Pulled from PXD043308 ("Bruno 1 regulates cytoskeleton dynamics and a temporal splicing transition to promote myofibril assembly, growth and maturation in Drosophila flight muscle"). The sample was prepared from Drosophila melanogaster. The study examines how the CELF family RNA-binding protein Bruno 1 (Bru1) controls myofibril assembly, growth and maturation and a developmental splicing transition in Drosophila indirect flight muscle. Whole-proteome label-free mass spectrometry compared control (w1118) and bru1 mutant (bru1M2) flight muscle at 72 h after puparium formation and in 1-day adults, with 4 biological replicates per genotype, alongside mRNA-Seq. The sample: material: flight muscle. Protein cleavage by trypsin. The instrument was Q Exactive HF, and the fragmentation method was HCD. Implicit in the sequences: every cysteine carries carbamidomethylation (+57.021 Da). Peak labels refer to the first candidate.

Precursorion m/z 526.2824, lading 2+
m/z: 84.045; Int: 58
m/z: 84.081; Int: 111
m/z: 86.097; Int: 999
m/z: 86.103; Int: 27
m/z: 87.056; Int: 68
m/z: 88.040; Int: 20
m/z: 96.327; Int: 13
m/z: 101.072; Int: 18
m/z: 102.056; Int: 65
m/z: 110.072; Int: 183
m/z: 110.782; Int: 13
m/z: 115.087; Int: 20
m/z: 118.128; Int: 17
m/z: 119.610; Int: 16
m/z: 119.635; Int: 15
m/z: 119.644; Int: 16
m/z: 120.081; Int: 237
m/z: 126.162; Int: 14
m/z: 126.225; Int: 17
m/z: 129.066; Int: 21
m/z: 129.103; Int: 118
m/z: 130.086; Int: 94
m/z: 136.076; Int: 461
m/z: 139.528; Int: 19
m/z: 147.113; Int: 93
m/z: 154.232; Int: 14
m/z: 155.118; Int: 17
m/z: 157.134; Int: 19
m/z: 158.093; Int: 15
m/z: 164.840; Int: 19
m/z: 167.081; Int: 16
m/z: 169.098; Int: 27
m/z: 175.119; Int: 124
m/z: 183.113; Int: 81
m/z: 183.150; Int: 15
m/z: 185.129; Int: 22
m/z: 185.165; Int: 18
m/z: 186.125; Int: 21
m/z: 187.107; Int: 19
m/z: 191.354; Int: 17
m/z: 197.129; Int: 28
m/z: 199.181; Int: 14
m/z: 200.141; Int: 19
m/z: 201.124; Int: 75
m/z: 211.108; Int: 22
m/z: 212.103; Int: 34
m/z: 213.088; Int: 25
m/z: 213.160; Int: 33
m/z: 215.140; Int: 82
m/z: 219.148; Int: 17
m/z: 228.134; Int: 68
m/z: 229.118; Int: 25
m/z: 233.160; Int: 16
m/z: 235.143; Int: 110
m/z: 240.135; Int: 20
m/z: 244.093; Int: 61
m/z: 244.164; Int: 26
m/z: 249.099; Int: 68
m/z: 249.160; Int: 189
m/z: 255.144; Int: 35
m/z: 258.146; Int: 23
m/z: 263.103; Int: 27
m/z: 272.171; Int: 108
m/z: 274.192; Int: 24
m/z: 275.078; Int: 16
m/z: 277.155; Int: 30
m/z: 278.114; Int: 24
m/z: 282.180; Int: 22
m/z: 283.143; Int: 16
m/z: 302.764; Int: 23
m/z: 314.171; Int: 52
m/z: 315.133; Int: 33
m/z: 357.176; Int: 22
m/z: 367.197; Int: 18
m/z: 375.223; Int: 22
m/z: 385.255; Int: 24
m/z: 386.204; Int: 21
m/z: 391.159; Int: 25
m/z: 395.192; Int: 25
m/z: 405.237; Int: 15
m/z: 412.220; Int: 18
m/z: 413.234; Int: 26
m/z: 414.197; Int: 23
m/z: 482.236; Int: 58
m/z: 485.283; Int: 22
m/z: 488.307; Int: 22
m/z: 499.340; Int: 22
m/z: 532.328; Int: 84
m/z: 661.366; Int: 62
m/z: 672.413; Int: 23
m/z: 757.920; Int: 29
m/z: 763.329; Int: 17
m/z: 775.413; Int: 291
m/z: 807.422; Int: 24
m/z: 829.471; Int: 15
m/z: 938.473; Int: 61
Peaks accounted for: y1 +R = 175.119, y2 +P = 272.171, y3 +I = 385.255, y4 +F = 532.328, y5 +E = 661.366, y6 +N = 775.413, y7 +Y = 938.473, b2 +IY = 277.155, y1-NH3 = 158.093, y2-NH3 = 255.144, a2 = 249.160, internal NE = 244.093, internal YN = 278.114, internal NEF = 391.159, imm. E-H2O = 84.045, imm. L/I = 86.097, imm. N = 87.056, imm. E = 102.056, imm. F = 120.081, imm. Y = 136.076
Matches:
1) IYNEFIPR, 0.99
PTMs: none | Formula: C50H74N12O13 | Mass error: +0.4 ppm | Explained intensity: 55% | Bond coverage: 7 of 7 | From protein: Muscle-specific protein 300 kDa, isoform G (Msp300, M9MRJ4) | Species: Drosophila melanogaster | Measured neutral mass: 1050.550 Da